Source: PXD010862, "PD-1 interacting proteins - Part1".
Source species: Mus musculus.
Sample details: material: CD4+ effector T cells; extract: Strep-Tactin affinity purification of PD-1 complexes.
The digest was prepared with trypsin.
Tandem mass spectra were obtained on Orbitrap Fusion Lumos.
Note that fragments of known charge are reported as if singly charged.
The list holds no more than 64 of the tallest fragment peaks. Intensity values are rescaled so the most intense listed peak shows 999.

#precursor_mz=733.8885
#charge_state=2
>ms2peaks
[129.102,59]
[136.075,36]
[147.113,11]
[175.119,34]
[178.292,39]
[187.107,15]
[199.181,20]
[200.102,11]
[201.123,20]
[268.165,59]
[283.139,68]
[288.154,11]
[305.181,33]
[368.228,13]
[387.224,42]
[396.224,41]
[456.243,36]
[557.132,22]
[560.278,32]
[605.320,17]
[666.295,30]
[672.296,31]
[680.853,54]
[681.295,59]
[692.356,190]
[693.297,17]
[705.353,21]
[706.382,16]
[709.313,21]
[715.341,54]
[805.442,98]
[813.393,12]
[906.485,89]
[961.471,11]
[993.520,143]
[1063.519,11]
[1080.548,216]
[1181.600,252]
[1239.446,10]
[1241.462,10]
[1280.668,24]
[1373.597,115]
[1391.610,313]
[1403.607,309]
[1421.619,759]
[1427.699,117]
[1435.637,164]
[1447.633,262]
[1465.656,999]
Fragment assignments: [(147.113, "y(1)"), (305.181, "y(3)"), (605.320, "y(6)"), (692.356, "y(7)"), (805.442, "y(8)"), (906.485, "y(9)"), (993.520, "y(10)"), (1080.548, "y(11)"), (1181.600, "y(12)"), (1280.668, "y(13)"), (187.107, "b(2)"), (387.224, "b(4)"), (1063.519, "b(11)"), (129.102, "y(1)-H2O"), (288.154, "y(3)-NH3"), (268.165, "b(3)-H2O"), (456.243, "b(5)-H2O")]
Proposed sequence: VSVTSSTISSNVASK (confidence 99%)
Modifications: none; Calculated mass: 1465.7624 Da; Explained intensity: 26%; Bonds covered: 11 of 14; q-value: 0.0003; Source protein: Keratin, type II cytoskeletal 2 epidermal (KRT2, P35908); Position in protein: 501-515; Observed mass: 1465.762 Da; Residues the ladder does not order: V1-S2, S10-N11, A13-S14